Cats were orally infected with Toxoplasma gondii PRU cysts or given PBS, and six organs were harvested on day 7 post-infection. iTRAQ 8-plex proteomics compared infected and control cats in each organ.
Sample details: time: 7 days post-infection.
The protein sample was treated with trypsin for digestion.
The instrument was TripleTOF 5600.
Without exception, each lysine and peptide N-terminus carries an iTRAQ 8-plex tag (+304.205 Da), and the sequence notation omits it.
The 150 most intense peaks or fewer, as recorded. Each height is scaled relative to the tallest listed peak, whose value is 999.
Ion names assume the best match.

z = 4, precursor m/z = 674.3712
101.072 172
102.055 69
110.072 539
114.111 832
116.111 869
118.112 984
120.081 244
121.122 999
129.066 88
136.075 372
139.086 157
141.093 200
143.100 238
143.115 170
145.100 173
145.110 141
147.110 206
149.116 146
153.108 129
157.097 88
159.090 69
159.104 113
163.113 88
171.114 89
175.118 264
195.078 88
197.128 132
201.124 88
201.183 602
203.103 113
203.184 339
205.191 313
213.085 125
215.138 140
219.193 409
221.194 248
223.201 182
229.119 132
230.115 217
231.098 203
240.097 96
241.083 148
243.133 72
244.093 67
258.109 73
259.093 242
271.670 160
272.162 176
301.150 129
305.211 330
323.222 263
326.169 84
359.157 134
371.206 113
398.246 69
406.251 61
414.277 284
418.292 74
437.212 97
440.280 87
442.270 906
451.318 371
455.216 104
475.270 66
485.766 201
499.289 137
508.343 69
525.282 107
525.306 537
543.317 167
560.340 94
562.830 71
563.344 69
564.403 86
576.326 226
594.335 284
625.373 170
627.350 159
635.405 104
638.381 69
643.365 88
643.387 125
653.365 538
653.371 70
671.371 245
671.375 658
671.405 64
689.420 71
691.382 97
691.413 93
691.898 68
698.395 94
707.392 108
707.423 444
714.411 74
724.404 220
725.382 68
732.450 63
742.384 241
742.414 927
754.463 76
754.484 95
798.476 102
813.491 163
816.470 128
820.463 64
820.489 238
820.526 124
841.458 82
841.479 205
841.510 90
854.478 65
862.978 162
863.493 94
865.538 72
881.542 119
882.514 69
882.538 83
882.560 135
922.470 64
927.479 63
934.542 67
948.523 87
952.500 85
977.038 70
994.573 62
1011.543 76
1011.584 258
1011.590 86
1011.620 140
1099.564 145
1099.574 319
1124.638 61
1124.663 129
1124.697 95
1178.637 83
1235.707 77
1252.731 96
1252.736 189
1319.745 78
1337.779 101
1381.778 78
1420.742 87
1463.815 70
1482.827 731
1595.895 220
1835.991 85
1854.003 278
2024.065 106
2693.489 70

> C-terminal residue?
Arginine, R.

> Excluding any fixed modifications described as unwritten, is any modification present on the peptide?
No modifications to list.

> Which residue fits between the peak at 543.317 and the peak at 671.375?
The gap comes to 128.058. The residue that fits is glutamine (Q), residue mass 128.059.

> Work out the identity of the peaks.
175.118 y1 +R, 754.484 y3 +FK, 1011.584 y5 +EQ, 1124.663 y6 +L, 562.830 y6++, 1252.731 y7 +Q, 1381.778 y8 +E, 691.382 y8++, 1482.827 y9 +T, 1595.895 y10 +L, 862.978 y11++ +E, 1854.003 y12 +E, 927.479 y12++, 977.038 y13++ +V, 2024.065 y14 +A, 442.270 b1 +H, 543.317 b2 +T, 272.162 b2++, 671.375 b3 +Q, 742.414 b4 +A, 841.479 b5 +V, 485.766 b6++ +E, 1099.564 b7 +E, 994.573 y5-NH3, 1235.707 y7-NH3, 1835.991 y12-H2O, 525.306 b2-H2O, 653.365 b3-H2O, 724.404 b4-H2O, 725.382 b4-NH3, 952.500 b6-H2O, 414.277 a1, 643.387 a3, 813.491 a5, 301.150 int(TQA), 359.157 int(TEQ), 101.072 imm(Q), 102.055 imm(E), 110.072 imm(H), 305.211 whole tag, 114.111 tag reporter, 116.111 tag reporter, 118.112 tag reporter, 121.122 tag reporter

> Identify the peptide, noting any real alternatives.
HTQAVEELTEQLEQFKR
Conf.: 0.99